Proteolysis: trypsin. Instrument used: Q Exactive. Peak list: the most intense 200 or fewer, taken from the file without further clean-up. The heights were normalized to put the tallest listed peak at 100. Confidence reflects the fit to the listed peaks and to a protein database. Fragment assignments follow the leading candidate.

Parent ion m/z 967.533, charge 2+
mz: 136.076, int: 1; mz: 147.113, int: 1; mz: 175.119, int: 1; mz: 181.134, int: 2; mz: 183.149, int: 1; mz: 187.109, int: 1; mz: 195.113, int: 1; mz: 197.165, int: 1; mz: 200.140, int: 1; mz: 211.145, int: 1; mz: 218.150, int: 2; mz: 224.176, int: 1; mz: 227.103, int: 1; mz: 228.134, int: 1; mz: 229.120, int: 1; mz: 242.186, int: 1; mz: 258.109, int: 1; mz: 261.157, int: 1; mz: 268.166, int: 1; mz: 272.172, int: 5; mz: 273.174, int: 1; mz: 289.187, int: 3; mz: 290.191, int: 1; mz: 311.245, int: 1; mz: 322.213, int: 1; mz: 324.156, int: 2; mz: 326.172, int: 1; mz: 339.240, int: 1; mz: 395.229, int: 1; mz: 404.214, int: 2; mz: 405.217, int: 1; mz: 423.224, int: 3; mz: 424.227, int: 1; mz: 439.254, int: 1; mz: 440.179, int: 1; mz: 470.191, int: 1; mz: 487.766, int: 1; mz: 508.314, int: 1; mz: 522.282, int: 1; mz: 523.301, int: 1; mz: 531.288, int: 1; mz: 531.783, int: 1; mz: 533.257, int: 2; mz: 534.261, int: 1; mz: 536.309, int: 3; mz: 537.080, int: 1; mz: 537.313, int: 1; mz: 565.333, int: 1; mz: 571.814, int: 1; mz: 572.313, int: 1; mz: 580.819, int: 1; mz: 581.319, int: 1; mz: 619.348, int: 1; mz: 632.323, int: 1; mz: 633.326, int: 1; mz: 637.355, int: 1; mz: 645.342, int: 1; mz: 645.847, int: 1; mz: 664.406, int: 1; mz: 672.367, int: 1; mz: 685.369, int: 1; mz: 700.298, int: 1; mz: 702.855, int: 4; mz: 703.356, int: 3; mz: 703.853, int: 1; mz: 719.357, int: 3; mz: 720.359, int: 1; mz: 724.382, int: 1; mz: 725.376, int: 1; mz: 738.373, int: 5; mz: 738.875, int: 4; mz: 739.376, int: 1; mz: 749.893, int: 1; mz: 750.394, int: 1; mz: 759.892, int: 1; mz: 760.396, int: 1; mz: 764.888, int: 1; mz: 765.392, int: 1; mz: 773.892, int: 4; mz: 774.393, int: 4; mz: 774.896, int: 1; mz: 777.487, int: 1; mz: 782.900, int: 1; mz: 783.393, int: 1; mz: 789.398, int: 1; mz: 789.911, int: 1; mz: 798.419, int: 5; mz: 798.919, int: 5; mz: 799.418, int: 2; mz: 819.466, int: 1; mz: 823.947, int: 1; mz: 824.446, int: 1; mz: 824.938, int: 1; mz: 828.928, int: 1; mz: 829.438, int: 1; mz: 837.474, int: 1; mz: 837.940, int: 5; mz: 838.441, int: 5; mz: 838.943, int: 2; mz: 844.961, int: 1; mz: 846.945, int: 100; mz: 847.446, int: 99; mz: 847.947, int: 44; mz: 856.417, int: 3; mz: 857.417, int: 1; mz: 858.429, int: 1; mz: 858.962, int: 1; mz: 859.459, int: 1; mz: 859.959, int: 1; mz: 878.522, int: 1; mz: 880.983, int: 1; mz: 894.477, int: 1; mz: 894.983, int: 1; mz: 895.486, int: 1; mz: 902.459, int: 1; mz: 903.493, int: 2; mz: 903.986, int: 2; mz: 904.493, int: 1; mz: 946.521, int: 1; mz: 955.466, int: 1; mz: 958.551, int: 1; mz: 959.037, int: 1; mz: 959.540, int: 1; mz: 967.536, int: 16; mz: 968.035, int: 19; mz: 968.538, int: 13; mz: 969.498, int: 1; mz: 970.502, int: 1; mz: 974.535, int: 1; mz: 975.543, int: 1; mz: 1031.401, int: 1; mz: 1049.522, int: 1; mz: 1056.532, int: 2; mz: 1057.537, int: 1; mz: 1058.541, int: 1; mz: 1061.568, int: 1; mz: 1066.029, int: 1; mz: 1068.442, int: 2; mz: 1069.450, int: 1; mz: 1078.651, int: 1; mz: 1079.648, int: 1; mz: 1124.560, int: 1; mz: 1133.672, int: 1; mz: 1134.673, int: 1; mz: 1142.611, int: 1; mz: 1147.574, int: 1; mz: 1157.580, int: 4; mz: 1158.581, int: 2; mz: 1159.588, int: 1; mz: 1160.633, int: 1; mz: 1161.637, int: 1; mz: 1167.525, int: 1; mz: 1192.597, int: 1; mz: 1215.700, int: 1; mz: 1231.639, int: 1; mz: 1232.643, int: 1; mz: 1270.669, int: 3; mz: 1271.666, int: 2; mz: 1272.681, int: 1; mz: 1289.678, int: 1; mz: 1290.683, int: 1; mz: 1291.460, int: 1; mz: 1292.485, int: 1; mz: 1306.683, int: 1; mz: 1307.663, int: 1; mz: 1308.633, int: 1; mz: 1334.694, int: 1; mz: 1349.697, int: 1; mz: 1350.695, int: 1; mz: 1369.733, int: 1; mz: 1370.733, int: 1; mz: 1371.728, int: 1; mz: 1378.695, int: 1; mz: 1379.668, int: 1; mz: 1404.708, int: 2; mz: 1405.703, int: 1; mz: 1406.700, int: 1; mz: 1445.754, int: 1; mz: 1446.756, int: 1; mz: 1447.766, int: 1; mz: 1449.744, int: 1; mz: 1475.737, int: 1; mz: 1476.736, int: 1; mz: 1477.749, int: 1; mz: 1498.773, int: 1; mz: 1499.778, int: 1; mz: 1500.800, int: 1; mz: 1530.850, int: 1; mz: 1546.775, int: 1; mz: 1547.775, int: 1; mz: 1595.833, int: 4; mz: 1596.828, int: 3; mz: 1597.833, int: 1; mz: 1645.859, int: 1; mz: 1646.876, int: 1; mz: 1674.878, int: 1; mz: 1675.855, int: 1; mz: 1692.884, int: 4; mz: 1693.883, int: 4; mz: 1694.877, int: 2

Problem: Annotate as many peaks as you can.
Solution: y16^2 = 846.945 | y16^2 M+1 = 847.446 | y16^2 M+2 = 847.947 | precursor^2 M+1 = 968.035 | precursor^2 = 967.536 | precursor^2 M+2 = 968.538 | y15^2 = 798.419 | y15^2 M+1 = 798.919 | y16-H2O^2 M+1 = 838.441 | y16-H2O^2 = 837.940 | y15 = 1595.833 | y16 = 1692.884 | y11 = 1157.580 | y16 M+1 = 1693.883 | y15 M+1 = 1596.828 | y3 = 289.187 | y8 = 856.417 | y12 = 1270.669 | internal PPEV = 423.224 | internal PPEVL = 536.309 | y7 = 719.357 | y4 = 404.214 | y10 = 1056.532 | y11 M+1 = 1158.581 | internal PPE = 324.156 | y17^2 M+1 = 903.986 | y5 = 533.257 | y12 M+1 = 1271.666 | y16-H2O^2 M+2 = 838.943 | y15^2 M+2 = 799.418 | y16 M+2 = 1694.877 | y17^2 = 903.493 | y2 = 218.150 | y15 M+2 = 1597.833 | y13 = 1369.733 | y1 = 147.113 | b2-H2O = 224.176 | y9 = 969.498 | b2 = 242.186 | b17^2 M+1 = 894.983 | y8 M+1 = 857.417 | y10 M+1 = 1057.537 | y13 M+1 = 1370.733 | y14^2 = 749.893 | y17^2 M+2 = 904.493 | y6 = 632.323 | internal PPEVLT = 637.355 | b3 = 339.240 | y7 M+1 = 720.359 | y14^2 M+1 = 750.394 | y14 = 1498.773 | b17^2 = 894.477 | y2-H2O = 200.140 | b16^2 = 858.962 | b16^2 M+1 = 859.459 | internal PP = 195.113 | internal PPEVL M+1 = 537.313 | internal IP = 211.145 | y14 M+1 = 1499.778 | b6 = 664.406 | b17^2 M+2 = 895.486 | y12 M+2 = 1272.681 | internal PEV = 326.172 | internal PE = 227.103 | y11 M+2 = 1159.588 | internal PPEV M+1 = 424.227 | a3 = 311.245 | b7 = 777.487 | b10 = 1078.651 | b3-NH3 = 322.213 | y4 M+1 = 405.217 | y9 M+1 = 970.502 | b5 = 565.333 | y3 M+1 = 290.191 | y13 M+2 = 1371.728 | y16-H2O = 1674.878 | y13^2 = 685.369 | y10 M+2 = 1058.541 | b16^2 M+2 = 859.959 | internal IP-CO = 183.149 | b11 = 1215.700 | internal PEVL = 439.254 | y8 M+2 = 858.429 | y14 M+2 = 1500.800 | internal EV = 229.120 | y5 M+1 = 534.261 | internal DAA = 258.109 | y16-NH3 = 1675.855 | y6 M+1 = 633.326 | internal SV = 187.109 | y15-NH3^2 = 789.911 | b10 M+1 = 1079.648 | b14 = 1530.850

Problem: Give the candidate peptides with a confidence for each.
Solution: KIPPEVLTSLHSVEDAAK - secure
Apparently also in the isolation window: MPDEQVSEDMEVVSEQQNSADKAEASETESVVDPR (4+), giving y1 = 175.119 | y2 = 272.172 | y6 = 672.367 | b6 = 700.298 | y8 = 902.459 | b9 = 1031.401